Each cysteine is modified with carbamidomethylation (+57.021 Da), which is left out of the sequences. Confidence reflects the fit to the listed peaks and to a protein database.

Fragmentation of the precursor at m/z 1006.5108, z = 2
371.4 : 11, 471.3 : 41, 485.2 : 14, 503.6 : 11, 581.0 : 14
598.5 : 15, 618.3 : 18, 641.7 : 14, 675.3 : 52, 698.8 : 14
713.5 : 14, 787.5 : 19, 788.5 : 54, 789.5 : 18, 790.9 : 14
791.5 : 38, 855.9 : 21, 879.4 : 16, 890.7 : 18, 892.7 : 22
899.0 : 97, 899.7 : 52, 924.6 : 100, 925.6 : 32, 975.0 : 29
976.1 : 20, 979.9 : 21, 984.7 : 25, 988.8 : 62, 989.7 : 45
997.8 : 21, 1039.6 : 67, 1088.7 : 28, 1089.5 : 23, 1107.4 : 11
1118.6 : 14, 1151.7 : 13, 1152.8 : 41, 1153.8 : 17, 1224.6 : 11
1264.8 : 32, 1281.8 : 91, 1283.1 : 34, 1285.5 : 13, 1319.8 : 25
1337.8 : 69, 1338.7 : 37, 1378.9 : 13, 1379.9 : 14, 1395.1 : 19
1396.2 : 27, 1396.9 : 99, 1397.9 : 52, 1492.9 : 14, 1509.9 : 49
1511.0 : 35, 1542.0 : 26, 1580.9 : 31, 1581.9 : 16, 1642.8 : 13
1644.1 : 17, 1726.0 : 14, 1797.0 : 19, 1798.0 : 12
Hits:
* TSISNARSTYNNSLTNLR 90%
Elemental formula: C82H138N28O31
Calculated mass: 2011.0083 Da
Share of listed intensity explained: 20%
Precursor neutral mass: 2011.007 Da
Stretches of unproven order: T1-N5, A6-R7, S8-S13, L14-R18
Marked peaks:
371.4  b4-H2O+
503.6  y4+ or b5+
713.5  b7-NH3+
890.7  a9+
997.8  precursor-H2O++
1283.1  y11+
1378.9  b13-H2O+
1379.9  b13-NH3+
1396.9  b13+
1397.9  b13+ isotope
1492.9  b14-NH3+ or y13-NH3+
1509.9  y13+
1511.0  y13+ isotope

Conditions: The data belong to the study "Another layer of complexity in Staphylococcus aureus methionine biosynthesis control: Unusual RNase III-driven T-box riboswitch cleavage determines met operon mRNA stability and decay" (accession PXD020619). The sample analysed here came from Staphylococcus aureus subsp. aureus str. Newman. Digestion: trypsin. Fragments were measured at unit resolution, so match them within 0.5 m/z.